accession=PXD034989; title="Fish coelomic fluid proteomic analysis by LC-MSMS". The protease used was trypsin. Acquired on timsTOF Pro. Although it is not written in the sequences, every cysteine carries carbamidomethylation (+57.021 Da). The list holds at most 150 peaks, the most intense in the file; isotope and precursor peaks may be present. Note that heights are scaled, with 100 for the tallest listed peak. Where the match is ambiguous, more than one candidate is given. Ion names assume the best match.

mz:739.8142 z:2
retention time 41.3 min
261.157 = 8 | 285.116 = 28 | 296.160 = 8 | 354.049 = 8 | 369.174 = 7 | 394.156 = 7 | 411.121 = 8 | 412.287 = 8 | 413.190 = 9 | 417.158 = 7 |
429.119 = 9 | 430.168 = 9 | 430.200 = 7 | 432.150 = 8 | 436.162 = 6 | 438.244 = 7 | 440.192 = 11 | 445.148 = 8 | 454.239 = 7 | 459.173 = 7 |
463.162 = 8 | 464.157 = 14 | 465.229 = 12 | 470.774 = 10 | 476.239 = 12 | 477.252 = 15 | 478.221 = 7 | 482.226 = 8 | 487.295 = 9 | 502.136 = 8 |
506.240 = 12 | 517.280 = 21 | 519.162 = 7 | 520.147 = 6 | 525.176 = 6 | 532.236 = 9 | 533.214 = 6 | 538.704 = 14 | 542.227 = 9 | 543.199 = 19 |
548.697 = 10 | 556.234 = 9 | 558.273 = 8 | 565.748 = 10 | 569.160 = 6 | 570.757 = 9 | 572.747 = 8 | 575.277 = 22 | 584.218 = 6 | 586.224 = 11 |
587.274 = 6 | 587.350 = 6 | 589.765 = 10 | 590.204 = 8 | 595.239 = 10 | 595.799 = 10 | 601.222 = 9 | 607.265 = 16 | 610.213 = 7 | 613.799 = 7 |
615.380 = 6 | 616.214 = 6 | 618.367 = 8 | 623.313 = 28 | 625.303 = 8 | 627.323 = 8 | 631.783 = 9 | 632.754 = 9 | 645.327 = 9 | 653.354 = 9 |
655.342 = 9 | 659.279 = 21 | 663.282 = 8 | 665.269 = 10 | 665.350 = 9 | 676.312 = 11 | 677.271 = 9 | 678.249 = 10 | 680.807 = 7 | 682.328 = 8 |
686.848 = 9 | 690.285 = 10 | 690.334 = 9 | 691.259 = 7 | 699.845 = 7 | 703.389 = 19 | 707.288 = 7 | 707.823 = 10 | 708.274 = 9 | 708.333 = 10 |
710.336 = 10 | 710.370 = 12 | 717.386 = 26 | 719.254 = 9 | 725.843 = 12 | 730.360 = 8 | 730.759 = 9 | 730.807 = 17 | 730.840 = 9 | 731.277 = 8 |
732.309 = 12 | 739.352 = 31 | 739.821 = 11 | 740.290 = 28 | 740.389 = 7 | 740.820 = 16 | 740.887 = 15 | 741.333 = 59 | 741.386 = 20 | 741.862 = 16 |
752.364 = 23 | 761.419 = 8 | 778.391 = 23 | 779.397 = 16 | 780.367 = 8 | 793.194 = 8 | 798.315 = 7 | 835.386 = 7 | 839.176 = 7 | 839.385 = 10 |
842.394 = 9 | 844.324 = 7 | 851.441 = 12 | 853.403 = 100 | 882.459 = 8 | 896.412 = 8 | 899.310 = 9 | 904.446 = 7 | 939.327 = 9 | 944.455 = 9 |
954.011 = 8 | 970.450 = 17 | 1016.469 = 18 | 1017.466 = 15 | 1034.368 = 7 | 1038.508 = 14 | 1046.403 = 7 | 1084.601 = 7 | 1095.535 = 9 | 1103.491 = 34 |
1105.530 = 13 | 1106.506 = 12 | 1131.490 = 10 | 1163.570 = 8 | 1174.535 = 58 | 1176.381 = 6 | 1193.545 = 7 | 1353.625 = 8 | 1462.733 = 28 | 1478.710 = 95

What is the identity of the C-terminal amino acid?
Residue: arginine (R).

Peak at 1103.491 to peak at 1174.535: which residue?
The residue matching the gap of 71.044 is alanine (A), residue mass 71.037.

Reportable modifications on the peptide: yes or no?
No, nothing to report.

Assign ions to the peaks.
| m/z | ion |
|---|---|
| 476.239 | y4 |
| 623.313 | y5 |
| 752.364 | y6 |
| 853.403 | y7 |
| 1016.469 | y8 |
| 1103.491 | y9 |
| 1174.535 | y10 |
| 463.162 | b5 |
| 835.386 | y7-18 |
| 659.279 | y11-17^2+ |
| 445.148 | b5-18 |
| 730.807 | precursor-18^2+ |
| 1017.466 | y8 M+1 |

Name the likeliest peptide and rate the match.
- GSCASYTEFSVDR (confidence 0.99)

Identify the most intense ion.
The peak at m/z 853.403 is assigned to y7, which represents the last 7 residues (TEFSVDR), charge 1+.

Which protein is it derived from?
Fibrinogen alpha chain (fga, A0A6P6JKQ0, Carassius auratus), residues 177 to 189 (shared; other genes: 7).

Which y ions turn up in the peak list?
y4, y5, y6, y7, y8, y9 and y10.

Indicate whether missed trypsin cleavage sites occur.
The peptide contains none.